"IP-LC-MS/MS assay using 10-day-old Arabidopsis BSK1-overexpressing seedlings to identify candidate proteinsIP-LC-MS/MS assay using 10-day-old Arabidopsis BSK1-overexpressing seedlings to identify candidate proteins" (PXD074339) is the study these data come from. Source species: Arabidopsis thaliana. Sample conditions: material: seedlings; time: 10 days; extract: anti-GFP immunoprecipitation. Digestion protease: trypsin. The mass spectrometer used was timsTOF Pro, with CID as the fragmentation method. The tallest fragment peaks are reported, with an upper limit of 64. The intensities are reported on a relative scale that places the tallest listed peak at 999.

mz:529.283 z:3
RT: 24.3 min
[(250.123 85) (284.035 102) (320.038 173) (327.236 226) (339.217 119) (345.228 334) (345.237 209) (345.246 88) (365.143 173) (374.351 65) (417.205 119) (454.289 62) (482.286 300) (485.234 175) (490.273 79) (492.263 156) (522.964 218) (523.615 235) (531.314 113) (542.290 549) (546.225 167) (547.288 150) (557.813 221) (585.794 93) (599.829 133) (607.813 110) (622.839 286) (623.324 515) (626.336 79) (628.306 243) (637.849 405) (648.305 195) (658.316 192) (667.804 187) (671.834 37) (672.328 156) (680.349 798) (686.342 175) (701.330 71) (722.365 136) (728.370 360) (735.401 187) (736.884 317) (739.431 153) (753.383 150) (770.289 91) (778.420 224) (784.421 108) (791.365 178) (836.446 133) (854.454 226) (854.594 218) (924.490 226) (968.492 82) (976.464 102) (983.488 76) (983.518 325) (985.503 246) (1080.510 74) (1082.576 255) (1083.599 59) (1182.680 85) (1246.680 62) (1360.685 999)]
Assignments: y11++ (680.35) | y10++ (623.32) | y12-NH3++ (728.37) | y3 (345.23) | y12++ (736.88) | y4 (482.29) | y9 (1082.58) | parent-NH3+++ (523.62) | y7 (854.45) | y8++ (492.26) | y6 (739.43) | y7-H2O (836.45) | b8 (976.46) | int(INYV) (490.27) | y8 (983.49) | y11-NH3++ (671.83)
Potential peptides:
1. IINYVEDEKHGIR | 99%
PTMs: none; Monoisotopic mass: 1584.8260 Da; Matched intensity: 32%; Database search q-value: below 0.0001; Neutral mass: 1584.827 Da